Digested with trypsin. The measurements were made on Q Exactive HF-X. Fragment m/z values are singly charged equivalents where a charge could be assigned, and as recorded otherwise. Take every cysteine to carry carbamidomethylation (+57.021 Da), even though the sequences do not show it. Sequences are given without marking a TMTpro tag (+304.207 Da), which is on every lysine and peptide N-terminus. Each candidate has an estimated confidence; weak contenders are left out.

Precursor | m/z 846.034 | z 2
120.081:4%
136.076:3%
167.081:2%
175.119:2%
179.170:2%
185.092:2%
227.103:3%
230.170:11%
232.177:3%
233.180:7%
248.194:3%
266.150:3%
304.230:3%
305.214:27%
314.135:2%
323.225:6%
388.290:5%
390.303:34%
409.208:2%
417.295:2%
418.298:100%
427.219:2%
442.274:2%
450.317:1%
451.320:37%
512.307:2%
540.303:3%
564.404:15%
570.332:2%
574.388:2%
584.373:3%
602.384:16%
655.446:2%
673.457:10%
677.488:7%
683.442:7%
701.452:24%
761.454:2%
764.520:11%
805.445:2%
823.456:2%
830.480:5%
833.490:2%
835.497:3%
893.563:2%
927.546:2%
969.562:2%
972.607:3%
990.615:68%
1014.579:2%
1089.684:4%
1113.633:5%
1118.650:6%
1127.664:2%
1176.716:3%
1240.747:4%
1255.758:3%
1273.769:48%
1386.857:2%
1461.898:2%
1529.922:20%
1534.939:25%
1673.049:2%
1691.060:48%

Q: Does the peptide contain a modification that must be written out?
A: No, there is none to report.

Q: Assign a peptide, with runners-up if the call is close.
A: LPSVPESLLK (confident, 99%)

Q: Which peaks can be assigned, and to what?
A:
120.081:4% n/a
136.076:3% n/a
167.081:2% int PS-18
175.119:2% n/a
179.170:2% n/a
185.092:2% int PS
227.103:3% int PE
230.170:11% n/a
232.177:3% n/a
233.180:7% n/a
248.194:3% n/a
266.150:3% n/a
304.230:3% n/a
305.214:27% whole tag
314.135:2% int PES
323.225:6% n/a
388.290:5% n/a
390.303:34% a1
409.208:2% n/a
417.295:2% n/a
418.298:100% b1
427.219:2% int PESL
442.274:2% n/a
450.317:1% n/a
451.320:37% y1
512.307:2% n/a
540.303:3% int PESLL
564.404:15% y2
570.332:2% n/a
574.388:2% a3
584.373:3% b3-18
602.384:16% b3
655.446:2% n/a
673.457:10% a4
677.488:7% y3
683.442:7% b4-18
701.452:24% b4
761.454:2% n/a
764.520:11% y4
805.445:2% n/a
823.456:2% n/a
830.480:5% n/a
833.490:2% n/a
835.497:3% n/a
893.563:2% y5
927.546:2% b6
969.562:2% n/a
972.607:3% y6-18
990.615:68% y6
1014.579:2% b7
1089.684:4% y7
1113.633:5% n/a
1118.650:6% n/a
1127.664:2% b8
1176.716:3% y8
1240.747:4% b9
1255.758:3% y9-18
1273.769:48% y9
1386.857:2% n/a
1461.898:2% n/a
1529.922:20% n/a
1534.939:25% n/a
1673.049:2% n/a
1691.060:48% prec

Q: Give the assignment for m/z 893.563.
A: At m/z 893.563: y5, corresponding to the last 5 residues (ESLLK), charge 1+.